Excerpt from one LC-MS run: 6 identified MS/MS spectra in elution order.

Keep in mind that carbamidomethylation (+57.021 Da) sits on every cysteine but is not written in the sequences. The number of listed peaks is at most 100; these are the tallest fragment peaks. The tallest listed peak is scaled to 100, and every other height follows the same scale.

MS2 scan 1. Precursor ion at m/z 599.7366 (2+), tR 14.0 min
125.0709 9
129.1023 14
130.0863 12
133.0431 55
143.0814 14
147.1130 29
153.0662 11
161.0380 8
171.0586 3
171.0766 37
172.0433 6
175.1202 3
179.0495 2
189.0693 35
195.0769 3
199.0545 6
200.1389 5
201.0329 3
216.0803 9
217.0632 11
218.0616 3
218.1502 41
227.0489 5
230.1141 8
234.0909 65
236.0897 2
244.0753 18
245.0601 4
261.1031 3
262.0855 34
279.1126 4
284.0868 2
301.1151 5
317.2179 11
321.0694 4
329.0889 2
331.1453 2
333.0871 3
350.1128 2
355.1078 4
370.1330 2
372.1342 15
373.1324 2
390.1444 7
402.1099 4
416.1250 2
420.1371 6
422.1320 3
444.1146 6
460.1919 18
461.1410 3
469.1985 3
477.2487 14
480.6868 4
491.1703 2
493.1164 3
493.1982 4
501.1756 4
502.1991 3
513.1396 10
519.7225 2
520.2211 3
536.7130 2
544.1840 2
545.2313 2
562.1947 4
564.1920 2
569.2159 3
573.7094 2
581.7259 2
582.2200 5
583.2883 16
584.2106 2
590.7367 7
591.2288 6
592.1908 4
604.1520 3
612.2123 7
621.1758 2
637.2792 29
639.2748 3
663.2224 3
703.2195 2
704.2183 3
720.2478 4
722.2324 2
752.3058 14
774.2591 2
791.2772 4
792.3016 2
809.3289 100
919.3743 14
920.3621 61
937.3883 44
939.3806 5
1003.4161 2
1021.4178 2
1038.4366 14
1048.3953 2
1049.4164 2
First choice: CTQGDCCVAK - high
Monoisotopic mass: 1197.4577 Da
Mass error: +0.8 ppm
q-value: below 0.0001
Precursor neutral mass: 1197.459 Da
Explained peaks: 809.33 [y_7]; 234.09 [a_2]; 920.36 [y_8-NH3]; 133.04 [a_1]; 937.39 [y_8]; 218.15 [y_2]; 262.09 [b_2]; 147.11 [y_1]; 637.28 [y_5]; 244.08 [b_2-H2O]; 460.19 [y_8-H2O++]; 372.13 [b_3-H2O]; 129.10 [y_1-H2O]; 1038.44 [y_9]; 477.25 [y_4]; 919.37 [y_8-H2O]; 752.31 [y_6]; 130.09 [y_1-NH3]; 317.22 [y_3]; 230.11 [internal-TQ]; 390.14 [b_3]; 590.74 [parent-H2O++]; 420.14 [internal-CCV]; 591.23 [parent-NH3++]; 200.14 [y_2-H2O]; 301.12 [internal-QGD]; 321.07 [internal-CC]; 562.19 [b_5]; 493.12 [internal-GDCC]; 704.22 [b_6-H2O]; 333.09 [internal-GDC]; 469.20 [y_8++]; 520.22 [y_9++ isotope]; 544.18 [b_5-H2O]; 722.23 [b_6]; 1021.42 [y_9-NH3]; 519.72 [y_9++]; 331.15 [internal-CVA]; 792.30 [y_7-NH3]

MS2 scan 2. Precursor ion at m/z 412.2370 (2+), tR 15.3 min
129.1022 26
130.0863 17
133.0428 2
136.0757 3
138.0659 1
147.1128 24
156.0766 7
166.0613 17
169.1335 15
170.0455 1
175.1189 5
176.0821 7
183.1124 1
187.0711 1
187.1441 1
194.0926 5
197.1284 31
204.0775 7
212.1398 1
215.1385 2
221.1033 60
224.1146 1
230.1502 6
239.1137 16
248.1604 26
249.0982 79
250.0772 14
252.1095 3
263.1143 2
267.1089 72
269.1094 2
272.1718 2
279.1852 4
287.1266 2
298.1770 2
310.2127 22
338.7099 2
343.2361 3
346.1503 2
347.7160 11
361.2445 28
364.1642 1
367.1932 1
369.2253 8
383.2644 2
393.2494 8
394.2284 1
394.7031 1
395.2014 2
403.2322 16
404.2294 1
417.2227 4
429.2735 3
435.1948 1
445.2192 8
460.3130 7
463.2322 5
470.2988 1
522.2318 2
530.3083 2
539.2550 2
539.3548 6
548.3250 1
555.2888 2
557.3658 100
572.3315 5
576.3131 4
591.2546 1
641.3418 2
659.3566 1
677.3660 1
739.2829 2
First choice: EHPVLTK - high
Monoisotopic mass: 822.4600 Da
Mass error: -0.6 ppm
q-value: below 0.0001
Precursor neutral mass: 822.459 Da
Explained peaks: 557.37 [y_5]; 249.10 [b_2-H2O]; 267.11 [b_2]; 197.13 [internal-PV]; 361.24 [y_3]; 248.16 [y_2]; 129.10 [y_1-H2O]; 147.11 [y_1]; 310.21 [internal-PVL]; 130.09 [y_1-NH3]; 239.11 [a_2]; 403.23 [parent-H2O++]; 169.13 [internal-PV-CO]; 347.72 [y_6++]; 445.22 [b_4-H2O]; 460.31 [y_4]; 539.35 [y_5-H2O]; 230.15 [y_2-H2O]; 463.23 [b_4]; 279.19 [y_5++]; 576.31 [b_5]; 343.24 [y_3-H2O]; 346.15 [b_3-H2O]; 215.14 [internal-LT]; 338.71 [y_6-H2O++]; 659.36 [b_6-H2O]; 364.16 [b_3]; 677.37 [b_6]; 187.14 [internal-LT-CO]

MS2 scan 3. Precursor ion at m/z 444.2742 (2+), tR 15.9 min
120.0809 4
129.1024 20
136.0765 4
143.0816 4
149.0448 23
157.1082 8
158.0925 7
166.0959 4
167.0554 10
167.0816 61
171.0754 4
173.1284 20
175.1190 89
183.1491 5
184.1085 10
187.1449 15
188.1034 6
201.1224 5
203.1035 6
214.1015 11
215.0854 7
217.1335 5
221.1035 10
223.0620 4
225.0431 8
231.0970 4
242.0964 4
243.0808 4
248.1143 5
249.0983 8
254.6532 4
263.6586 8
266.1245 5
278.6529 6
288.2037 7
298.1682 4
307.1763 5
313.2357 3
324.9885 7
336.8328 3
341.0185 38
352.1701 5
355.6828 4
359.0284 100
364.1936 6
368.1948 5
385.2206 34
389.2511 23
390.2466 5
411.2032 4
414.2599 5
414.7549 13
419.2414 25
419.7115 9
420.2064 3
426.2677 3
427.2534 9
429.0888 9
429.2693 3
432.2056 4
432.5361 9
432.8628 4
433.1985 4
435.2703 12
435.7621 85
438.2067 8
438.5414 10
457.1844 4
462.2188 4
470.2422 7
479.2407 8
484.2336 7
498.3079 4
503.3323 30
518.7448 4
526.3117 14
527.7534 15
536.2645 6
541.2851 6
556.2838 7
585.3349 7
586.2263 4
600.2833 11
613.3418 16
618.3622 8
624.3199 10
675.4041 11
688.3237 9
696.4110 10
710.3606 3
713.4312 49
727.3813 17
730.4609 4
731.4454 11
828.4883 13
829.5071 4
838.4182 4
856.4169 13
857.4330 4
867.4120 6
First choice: RLDLSKR - high
Monoisotopic mass: 886.5348 Da
Mass error: -1.1 ppm
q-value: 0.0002
Precursor neutral mass: 886.534 Da
Explained peaks: 175.12 [y_1]; 435.76 [parent-NH3++]; 713.43 [b_6]; 385.22 [b_3]; 503.33 [y_4]; 435.27 [parent-H2O++]; 731.45 [y_6]; 696.41 [b_6-NH3]; 618.36 [y_5]; 157.11 [y_1-H2O]; 158.09 [y_1-NH3]; 585.33 [b_5]; 368.19 [b_3-NH3]; 390.25 [y_3]; 498.31 [b_4]

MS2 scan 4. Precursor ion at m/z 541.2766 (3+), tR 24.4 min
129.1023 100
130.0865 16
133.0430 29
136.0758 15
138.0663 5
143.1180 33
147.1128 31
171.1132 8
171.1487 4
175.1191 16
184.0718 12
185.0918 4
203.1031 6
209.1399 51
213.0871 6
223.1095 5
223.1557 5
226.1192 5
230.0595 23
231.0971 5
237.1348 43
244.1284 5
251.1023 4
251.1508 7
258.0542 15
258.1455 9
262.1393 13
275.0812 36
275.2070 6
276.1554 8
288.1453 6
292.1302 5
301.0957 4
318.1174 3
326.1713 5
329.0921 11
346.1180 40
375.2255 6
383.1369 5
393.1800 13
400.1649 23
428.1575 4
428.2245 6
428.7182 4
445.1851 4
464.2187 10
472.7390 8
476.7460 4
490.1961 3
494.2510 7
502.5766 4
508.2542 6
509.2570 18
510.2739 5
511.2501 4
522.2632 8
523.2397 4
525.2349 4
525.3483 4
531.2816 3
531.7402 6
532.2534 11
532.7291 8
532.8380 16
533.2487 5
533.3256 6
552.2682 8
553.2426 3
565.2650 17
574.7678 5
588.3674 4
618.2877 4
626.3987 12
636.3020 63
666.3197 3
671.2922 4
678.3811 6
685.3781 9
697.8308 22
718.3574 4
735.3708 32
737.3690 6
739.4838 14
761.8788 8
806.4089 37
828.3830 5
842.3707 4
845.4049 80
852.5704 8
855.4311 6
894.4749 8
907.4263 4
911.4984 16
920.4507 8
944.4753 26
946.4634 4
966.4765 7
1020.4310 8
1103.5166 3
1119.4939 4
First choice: VKGAYHCQFGVVEK - fairly high
Monoisotopic mass: 1620.8082 Da
Mass error: -0.2 ppm
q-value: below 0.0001
Precursor neutral mass: 1620.808 Da
Explained peaks: 129.10 [y_1-H2O]; 147.11 [y_1]; 133.04 [immonium C(cam)]; 697.83 [y_12++]; 130.09 [y_1-NH3]; 136.08 [immonium Y]; 258.15 [y_2-H2O]; 552.27 [y_9++]; 761.88 [y_13++]; 276.16 [y_2]; 966.48 [y_8]; 508.25 [y_13+++]; 678.38 [y_6]; 375.23 [y_3]; 574.77 [b_10++]
Apparently also in the isolation window: CNAVATAMDK/2 at m/z 540.74, with 262.14 [y_2]; 275.08 [b_2]; 346.12 [b_3]; 393.18 [y_3]; 445.19 [b_4]; 464.22 [y_4]; 565.27 [y_5]; 636.30 [y_6]; 735.37 [y_7]; 806.41 [y_8]; 920.45 [y_9]

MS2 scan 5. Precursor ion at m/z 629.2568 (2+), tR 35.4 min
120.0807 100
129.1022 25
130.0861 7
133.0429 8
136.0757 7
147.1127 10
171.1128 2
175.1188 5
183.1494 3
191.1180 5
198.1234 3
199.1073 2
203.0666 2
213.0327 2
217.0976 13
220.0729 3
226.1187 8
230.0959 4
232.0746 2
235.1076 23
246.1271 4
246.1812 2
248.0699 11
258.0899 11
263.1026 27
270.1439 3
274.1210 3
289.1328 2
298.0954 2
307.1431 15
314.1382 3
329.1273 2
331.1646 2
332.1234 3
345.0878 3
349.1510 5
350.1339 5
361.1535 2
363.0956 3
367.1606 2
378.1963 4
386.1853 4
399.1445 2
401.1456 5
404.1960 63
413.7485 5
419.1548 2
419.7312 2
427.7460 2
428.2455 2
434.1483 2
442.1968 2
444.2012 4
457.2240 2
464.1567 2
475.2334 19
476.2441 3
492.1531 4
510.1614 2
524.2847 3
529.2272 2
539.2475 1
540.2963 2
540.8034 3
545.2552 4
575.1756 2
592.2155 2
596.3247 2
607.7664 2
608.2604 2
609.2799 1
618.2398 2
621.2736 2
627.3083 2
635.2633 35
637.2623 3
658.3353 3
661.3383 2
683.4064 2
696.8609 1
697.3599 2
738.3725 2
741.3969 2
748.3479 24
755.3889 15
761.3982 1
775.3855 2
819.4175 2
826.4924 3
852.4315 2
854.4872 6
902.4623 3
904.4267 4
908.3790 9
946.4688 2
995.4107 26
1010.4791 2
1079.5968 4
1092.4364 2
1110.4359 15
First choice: FDSCICAPCK - high
Monoisotopic mass: 1256.4988 Da
Mass error: +0.2 ppm
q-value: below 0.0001
Precursor neutral mass: 1256.499 Da
Explained peaks: 120.08 [immonium F]; 404.20 [y_3]; 635.26 [y_5]; 263.10 [b_2]; 995.41 [y_8]; 129.10 [y_1-H2O]; 748.35 [y_6]; 235.11 [a_2]; 475.23 [y_4]; 307.14 [y_2]; 1110.44 [y_9]; 248.07 [internal-SC]; 258.09 [internal-PC]; 147.11 [y_1]; 908.38 [y_7]; 133.04 [immonium C(cam)]; 130.09 [y_1-NH3]; 350.13 [b_3]; 246.13 [internal-CI-CO]; 386.19 [y_3-H2O]; 230.10 [internal-PC-CO]; 492.15 [b_4-H2O]; 363.10 [internal-DSC]; 274.12 [internal-CI]; 332.12 [b_3-H2O]; 345.09 [internal-DSC-H2O]; 220.07 [internal-SC-CO]; 618.24 [y_5-NH3]; 510.16 [b_4]; 203.07 [internal-DS]; 232.07 [internal-CA]; 289.13 [y_2-H2O]; 361.15 [internal-SCI]; 329.13 [internal-CAP]; 1092.44 [y_9-H2O]; 457.22 [y_4-H2O]

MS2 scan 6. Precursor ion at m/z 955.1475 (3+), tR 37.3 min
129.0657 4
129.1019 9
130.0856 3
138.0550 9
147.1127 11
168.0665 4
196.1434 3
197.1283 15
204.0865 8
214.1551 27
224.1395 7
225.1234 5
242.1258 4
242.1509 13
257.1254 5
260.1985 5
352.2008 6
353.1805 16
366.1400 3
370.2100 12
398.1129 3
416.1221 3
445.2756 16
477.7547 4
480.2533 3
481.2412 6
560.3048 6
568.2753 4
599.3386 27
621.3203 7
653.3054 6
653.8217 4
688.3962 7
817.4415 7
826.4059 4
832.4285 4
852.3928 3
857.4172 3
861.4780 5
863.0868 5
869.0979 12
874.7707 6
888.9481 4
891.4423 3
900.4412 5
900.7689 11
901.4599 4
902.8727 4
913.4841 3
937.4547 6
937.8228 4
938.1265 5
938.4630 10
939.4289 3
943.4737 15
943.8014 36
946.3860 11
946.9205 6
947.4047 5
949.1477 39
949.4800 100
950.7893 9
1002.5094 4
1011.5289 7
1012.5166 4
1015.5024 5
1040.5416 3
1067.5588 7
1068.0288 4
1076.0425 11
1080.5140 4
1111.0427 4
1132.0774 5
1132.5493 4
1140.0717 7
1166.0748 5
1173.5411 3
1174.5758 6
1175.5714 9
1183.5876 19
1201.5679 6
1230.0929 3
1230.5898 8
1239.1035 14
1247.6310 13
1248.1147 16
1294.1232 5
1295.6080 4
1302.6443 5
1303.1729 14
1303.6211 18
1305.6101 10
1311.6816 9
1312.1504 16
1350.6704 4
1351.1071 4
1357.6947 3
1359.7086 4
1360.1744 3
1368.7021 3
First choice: QLQQSQEDADRLQQQLHEKDANLK - high
Monoisotopic mass: 2862.4220 Da
Mass error: -0.5 ppm
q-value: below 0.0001
Precursor neutral mass: 2862.421 Da
Explained peaks: 949.48 [parent-NH3+++]; 949.15 [parent-H2O+++]; 214.16 [a_2]; 1183.59 [y_20++]; 445.28 [y_4]; 353.18 [b_3-NH3]; 1239.10 [y_21-NH3++]; 242.15 [b_2]; 1247.63 [y_21++]; 370.21 [b_3]; 147.11 [y_1]; 1076.04 [y_18++]; 129.10 [y_1-H2O]; 817.44 [y_7]; 224.14 [b_2-H2O]; 1140.07 [y_19++]; 688.40 [y_6]; 1011.53 [y_17++]; 1201.57 [b_20-NH3++]; 352.20 [b_3-H2O]; 874.77 [y_22+++]; 481.24 [b_4-NH3]; 560.30 [y_5]; 1174.58 [y_20-H2O++]; 260.20 [y_2]; 257.13 [internal-QQ]; 225.12 [b_2-NH3]; 1302.64 [b_22++]; 1294.12 [b_22-NH3++]; 1015.50 [b_17-NH3++]; 568.28 [b_5-NH3]; 1350.67 [b_23-NH3++]; 477.75 [y_8++]; 1002.51 [y_17-H2O++]; 939.43 [b_8-H2O]; 130.09 [y_1-NH3]; 480.25 [b_4-H2O]

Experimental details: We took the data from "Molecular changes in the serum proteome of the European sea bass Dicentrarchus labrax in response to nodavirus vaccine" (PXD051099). Sampled organism(s): Dicentrarchus labrax. Serum proteins run briefly into SDS-PAGE, excised as a single band, trypsin digested; peptides separated by reverse-phase nanoLC (Vanquish Neo) and analysed label-free on an Orbitrap Exploris 480. Experimental condition: material: blood serum. Digestion of the proteins employed trypsin. Mass spectrometer: Orbitrap Exploris 480.